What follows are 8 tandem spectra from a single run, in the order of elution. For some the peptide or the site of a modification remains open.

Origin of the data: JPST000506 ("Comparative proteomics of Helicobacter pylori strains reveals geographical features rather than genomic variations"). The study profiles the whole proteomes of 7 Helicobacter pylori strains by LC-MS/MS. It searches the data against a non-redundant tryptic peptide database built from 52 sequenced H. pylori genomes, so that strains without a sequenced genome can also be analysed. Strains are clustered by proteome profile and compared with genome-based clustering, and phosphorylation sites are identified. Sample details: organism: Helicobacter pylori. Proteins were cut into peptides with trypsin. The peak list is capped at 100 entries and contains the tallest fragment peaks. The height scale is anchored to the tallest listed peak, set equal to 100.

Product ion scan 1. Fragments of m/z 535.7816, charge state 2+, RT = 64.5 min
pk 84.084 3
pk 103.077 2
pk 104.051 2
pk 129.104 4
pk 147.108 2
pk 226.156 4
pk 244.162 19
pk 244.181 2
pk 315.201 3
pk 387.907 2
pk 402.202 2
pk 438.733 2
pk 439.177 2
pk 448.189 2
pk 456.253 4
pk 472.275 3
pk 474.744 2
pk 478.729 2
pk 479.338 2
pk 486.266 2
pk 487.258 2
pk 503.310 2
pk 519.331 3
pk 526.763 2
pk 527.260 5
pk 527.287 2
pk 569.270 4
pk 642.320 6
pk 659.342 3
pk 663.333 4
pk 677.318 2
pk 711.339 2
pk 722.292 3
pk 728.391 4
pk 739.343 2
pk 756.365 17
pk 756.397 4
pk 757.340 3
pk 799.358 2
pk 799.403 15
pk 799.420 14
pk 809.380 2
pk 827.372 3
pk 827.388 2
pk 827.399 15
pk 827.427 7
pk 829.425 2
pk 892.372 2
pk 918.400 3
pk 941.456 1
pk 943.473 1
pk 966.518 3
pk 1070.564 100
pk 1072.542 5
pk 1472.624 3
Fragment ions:
y2 +PK: 244.162
y3 +A: 315.201
y5 +GN: 486.266
b3 +(+57.02)-RIE: 456.253
b5 +EG: 642.320
b6 +N: 756.365
b7 +A: 827.399
y2-H2O: 226.156
b6-NH3: 739.343
b7-H2O: 809.380
a7: 799.403
parent-NH3 2+: 527.260
parent: 1070.564
Candidates, best first:
  (+57.02)-RIEEGNAPK, 60%
  RIE(+57.02)EGNAPK, 5%
Localization is not certain.

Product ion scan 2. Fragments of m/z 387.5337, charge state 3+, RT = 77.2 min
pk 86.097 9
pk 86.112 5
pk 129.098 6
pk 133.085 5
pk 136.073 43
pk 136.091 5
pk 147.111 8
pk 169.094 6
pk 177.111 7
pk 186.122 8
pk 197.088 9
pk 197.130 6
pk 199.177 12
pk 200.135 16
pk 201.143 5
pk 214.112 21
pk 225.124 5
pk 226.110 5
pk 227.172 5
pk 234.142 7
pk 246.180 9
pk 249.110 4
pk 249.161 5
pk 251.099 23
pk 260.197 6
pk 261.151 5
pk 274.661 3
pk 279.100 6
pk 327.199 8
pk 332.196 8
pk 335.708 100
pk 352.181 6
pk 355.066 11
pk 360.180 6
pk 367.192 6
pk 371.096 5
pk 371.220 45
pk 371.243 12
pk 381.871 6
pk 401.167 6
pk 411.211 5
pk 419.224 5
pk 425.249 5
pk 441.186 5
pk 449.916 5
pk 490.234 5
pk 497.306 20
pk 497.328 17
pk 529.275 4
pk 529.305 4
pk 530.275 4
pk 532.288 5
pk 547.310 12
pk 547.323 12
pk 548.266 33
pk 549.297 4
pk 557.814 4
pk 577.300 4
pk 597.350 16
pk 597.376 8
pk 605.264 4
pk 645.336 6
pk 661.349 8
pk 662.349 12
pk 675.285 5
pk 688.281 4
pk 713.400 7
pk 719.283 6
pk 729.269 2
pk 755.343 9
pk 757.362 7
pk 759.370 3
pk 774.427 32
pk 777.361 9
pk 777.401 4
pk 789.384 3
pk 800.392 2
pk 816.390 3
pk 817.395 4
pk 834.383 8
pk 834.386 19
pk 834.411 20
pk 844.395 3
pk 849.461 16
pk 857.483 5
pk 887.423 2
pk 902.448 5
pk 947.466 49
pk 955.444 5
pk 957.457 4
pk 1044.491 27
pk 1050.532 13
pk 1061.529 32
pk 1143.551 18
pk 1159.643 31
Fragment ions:
y1 +K: 147.111
y2 +N: 261.151
y4 +TK(+57.02): 547.323
y5 +D: 662.349
y6 +D: 777.361
y7 +G: 834.386
y8 +L: 947.466
y9 +N: 1061.529
b3 +VNL: 327.199
y4-H2O: 529.305
y6-H2O: 759.370
y7-H2O: 816.390
y9-NH3: 1044.491
b2-NH3: 197.088
b4-NH3: 367.192
a2: 186.122
immonium L/I: 86.097
Candidates, best first:
  VNLGDDTK(+57.02)NK, 70%

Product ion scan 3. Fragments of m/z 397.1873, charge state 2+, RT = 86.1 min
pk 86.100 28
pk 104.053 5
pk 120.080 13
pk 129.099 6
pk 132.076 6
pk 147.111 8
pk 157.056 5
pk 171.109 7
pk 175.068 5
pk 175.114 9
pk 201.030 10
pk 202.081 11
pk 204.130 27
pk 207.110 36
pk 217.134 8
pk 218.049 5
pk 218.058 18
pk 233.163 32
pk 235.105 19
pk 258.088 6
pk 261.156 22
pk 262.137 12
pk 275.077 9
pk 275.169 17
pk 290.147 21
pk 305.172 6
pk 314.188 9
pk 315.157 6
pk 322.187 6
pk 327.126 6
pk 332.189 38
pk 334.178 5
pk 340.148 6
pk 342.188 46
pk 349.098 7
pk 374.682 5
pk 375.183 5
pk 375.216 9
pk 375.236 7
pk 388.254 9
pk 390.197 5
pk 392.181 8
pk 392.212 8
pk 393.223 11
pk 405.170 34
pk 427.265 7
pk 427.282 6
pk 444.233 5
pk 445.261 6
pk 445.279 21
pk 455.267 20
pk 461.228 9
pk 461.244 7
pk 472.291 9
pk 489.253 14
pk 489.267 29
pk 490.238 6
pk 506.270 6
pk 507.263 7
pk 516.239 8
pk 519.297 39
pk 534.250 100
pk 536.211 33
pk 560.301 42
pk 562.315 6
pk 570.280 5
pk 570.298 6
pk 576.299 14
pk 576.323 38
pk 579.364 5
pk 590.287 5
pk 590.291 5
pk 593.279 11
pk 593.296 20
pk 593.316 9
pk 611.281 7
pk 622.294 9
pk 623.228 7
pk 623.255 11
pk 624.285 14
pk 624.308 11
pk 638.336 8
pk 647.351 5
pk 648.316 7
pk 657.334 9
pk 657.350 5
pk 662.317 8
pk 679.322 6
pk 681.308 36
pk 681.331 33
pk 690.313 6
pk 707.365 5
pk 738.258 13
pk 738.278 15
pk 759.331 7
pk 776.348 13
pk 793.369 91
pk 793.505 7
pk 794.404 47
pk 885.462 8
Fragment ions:
y1 +K(+57.02): 204.130
y2 +G: 261.156
y3 +A: 332.189
y4 +I: 445.279
y5 +M: 576.323
b2 +GC(+57.02): 218.058
b3 +M: 349.098
y4-H2O: 427.265
parent: 793.369
immonium M: 104.053
Candidates, best first:
  GC(+57.02)MIAGK(+57.02), 20%
  (+57.02)-GC(+57.02)MIAGK, 10%
Localization is not certain.

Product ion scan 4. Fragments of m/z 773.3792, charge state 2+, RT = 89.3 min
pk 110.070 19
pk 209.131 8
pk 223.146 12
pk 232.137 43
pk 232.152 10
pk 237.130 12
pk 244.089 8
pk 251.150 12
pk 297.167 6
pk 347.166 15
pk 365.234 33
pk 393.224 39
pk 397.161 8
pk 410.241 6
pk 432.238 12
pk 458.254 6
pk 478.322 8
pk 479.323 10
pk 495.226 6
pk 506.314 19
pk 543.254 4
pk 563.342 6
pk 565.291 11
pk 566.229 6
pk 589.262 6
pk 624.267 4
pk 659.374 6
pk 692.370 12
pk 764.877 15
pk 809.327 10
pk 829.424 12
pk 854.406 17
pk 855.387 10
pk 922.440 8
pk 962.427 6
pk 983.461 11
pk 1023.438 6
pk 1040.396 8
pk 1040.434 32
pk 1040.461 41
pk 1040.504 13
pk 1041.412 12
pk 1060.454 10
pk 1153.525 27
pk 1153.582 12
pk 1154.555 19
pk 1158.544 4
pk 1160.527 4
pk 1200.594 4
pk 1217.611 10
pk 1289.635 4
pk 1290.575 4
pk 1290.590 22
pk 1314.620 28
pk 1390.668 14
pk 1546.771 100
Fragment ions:
y2 +GR: 232.137
y3 +N(+0.98): 347.166
y5 +NQ: 589.262
y9: 1040.461
y10 +I: 1153.525
y11 +H: 1290.590
b4: 393.224
b5 +I: 506.314
b7 +GE: 692.370
b8 +H: 829.424
b12: 1314.620
y9-NH3: 1023.438
parent-NH3 2+: 764.877
immonium H: 110.070
Candidates, best first:
  GVVHIGEHQNQN(+0.98)GR, 99%

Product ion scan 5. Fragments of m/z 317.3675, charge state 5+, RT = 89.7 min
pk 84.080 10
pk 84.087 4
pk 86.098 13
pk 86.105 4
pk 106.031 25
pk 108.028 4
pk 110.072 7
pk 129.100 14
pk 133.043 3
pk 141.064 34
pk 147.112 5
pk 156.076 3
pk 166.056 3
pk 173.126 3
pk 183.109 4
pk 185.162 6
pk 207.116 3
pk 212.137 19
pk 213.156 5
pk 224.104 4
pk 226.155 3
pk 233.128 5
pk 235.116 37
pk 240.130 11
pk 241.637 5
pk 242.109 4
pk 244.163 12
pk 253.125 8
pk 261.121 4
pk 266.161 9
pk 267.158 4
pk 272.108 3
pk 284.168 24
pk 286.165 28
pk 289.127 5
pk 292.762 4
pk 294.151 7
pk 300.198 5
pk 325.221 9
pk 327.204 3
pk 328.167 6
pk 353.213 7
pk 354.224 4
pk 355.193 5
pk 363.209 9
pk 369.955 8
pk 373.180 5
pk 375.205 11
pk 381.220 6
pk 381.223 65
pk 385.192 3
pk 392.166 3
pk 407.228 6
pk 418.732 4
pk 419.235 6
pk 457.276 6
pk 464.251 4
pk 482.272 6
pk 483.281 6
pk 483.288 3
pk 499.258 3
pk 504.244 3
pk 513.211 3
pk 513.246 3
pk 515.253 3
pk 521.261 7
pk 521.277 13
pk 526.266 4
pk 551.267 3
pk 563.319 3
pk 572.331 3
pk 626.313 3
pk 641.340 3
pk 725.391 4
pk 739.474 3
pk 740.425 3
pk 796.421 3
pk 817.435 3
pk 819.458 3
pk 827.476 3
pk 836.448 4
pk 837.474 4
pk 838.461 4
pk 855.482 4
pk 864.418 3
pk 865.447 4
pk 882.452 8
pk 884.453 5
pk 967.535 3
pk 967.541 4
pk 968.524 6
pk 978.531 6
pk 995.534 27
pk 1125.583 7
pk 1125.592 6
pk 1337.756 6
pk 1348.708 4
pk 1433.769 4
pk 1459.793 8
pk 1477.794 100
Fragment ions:
y1 +K: 147.112
y2 +H: 284.168
y7 3+: 286.165
b3 +EPK: 355.193
b8: 882.452
b9 2+ +M(+15.99): 515.253
y1-H2O: 129.100
y2-H2O: 266.161
b4-H2O 2+: 233.128
b8-H2O: 864.418
a3: 327.204
immonium K-NH3: 84.080
immonium H: 110.072
Candidates, best first:
  EPKQDGARM(+15.99)AVVHK selected as M+1, 35%

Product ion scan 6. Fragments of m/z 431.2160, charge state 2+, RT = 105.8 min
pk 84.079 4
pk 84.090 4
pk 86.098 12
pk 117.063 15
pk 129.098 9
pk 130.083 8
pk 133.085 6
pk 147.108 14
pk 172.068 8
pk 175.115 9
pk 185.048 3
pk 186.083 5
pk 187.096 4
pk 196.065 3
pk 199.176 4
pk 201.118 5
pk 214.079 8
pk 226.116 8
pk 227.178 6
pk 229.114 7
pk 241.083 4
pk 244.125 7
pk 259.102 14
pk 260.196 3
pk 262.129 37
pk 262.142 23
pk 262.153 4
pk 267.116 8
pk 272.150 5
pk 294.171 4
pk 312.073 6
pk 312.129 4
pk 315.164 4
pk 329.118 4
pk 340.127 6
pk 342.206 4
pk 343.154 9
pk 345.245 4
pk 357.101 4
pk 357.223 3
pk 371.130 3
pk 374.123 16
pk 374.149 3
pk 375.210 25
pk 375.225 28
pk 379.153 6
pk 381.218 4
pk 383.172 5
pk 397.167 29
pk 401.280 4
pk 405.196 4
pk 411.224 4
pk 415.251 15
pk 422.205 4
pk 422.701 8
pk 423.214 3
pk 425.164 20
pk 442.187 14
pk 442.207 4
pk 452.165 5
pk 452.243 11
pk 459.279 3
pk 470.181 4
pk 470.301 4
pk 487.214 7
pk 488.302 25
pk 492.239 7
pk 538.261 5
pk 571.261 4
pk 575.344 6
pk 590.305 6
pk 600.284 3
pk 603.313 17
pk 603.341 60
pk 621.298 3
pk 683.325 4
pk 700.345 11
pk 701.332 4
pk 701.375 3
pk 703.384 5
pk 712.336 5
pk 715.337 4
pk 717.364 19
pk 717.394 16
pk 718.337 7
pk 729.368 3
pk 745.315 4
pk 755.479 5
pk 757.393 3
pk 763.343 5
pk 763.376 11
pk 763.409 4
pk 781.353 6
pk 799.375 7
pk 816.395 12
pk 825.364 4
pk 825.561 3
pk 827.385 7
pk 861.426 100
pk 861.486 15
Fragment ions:
y2 +DK: 262.142
y3 +I: 375.225
y4 +L: 488.302
y5 +D: 603.341
y6 +N: 717.364
b2 +(+57.02)-SN: 259.102
b4 +DL: 487.214
b6 +ID: 715.337
y2-H2O: 244.125
y4-H2O: 470.301
y6-NH3: 700.345
b3-NH3: 357.101
b4-NH3: 470.181
parent-NH3 2+: 422.701
immonium L/I: 86.098
Candidates, best first:
  (+57.02)-SNDLIDK, 80%

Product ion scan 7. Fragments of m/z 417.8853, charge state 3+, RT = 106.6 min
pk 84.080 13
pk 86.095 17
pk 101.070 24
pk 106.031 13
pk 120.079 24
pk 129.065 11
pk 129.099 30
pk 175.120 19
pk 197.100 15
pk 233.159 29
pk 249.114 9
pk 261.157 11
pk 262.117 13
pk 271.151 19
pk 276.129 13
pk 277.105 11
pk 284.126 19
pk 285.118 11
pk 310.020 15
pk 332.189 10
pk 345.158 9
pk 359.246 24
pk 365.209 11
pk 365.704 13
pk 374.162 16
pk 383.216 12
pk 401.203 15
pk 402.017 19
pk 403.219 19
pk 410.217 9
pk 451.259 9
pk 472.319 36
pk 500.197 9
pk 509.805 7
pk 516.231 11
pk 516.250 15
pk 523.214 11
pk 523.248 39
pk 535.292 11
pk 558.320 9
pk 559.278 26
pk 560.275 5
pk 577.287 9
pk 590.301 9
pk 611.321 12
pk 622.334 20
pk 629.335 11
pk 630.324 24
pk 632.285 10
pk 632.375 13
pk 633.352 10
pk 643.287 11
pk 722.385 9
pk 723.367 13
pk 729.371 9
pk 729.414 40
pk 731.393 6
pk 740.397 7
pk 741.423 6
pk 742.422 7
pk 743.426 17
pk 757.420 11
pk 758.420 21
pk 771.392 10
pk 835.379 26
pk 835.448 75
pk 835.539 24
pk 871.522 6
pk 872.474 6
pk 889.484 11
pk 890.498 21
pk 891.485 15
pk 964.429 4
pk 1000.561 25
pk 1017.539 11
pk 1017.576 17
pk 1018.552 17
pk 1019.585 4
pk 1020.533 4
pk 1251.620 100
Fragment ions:
y1 +R: 175.120
y3 +AI: 359.246
y4 +I: 472.319
y6 +PC(+57.02): 729.414
y6 2+: 365.209
b4: 523.248
b8: 964.429
b2-NH3: 197.100
immonium L/I: 86.095
Candidates, best first:
  GRH(+57.02)DPC(+57.02)IAIR, 15%
  (+57.02)-GRHDPC(+57.02)IAIR, 15%
Localization is not certain.

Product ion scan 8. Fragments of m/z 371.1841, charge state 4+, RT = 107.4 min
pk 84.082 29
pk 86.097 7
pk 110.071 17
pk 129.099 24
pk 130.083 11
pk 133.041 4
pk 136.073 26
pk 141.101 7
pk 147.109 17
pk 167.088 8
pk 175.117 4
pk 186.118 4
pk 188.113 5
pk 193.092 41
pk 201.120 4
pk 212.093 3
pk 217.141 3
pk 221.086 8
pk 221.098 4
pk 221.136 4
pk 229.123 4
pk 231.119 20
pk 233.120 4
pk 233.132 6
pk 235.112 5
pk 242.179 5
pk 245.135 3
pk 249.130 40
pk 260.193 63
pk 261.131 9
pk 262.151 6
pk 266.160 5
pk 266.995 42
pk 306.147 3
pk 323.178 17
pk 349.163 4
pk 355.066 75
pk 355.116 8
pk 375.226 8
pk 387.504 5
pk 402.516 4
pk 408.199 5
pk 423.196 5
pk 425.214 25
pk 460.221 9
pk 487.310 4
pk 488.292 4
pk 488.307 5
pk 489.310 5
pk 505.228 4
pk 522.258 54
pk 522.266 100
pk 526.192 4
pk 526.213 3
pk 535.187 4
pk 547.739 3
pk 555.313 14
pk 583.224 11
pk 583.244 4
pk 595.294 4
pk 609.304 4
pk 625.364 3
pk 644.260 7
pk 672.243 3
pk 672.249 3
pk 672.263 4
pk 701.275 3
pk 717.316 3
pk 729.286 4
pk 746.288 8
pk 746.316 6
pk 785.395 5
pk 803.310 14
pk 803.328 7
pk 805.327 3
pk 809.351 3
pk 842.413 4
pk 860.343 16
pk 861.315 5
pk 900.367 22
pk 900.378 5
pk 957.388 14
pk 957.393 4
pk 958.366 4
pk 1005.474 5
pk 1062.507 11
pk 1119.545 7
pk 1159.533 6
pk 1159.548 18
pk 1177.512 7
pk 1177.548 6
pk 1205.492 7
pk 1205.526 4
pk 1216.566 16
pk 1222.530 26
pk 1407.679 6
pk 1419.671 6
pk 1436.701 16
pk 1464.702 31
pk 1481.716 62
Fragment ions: none
Candidates, best first: not identified